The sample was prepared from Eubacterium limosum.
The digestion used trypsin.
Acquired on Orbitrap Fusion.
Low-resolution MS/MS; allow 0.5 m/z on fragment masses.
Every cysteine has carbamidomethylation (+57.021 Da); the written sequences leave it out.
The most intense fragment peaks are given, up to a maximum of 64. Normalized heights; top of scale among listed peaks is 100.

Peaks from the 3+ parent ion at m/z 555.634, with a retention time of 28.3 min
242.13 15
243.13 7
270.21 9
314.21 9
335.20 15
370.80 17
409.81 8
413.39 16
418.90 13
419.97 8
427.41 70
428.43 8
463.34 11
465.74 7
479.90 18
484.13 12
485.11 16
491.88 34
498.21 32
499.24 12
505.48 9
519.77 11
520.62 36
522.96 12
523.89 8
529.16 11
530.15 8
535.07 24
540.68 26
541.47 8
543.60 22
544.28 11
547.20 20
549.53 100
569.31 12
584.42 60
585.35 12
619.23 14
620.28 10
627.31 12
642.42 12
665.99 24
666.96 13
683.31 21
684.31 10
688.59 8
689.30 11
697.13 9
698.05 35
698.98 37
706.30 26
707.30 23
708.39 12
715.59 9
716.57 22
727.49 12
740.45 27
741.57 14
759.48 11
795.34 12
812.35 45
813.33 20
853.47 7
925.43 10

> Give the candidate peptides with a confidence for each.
{"KQELQLLENAYTSK": "99%"}

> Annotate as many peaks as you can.
b5^2+ 314.21
y3 335.20
b6^2+ 370.80
b7^2+ 427.41
y8^2+ 463.34
b8^2+ 491.88
y4 498.21
y9^2+ 519.77
y5 569.31
b10^2+ 584.42
b5 627.31
b11^2+ 665.99
y6 683.31
y6 13C 684.31
b12^2+ 716.57
b6 740.45
b6 13C 741.57
y7 812.35
y7 13C 813.33
b7 853.47
y8 925.43

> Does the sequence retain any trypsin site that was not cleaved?
The number of missed sites is 1: after K1.

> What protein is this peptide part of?
ATP-binding protein (PTZ04_01890, A0ABT5UKL0), residues 8 to 21; it is shared, with other genes numbering 2.

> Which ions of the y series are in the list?
y3, y4, y5, y6, y7, y8 and y9.

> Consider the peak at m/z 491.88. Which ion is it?
The ion b8^2+ gives the peak at m/z 491.88; it corresponds to the first 8 residues (KQELQLLE), charge 2+.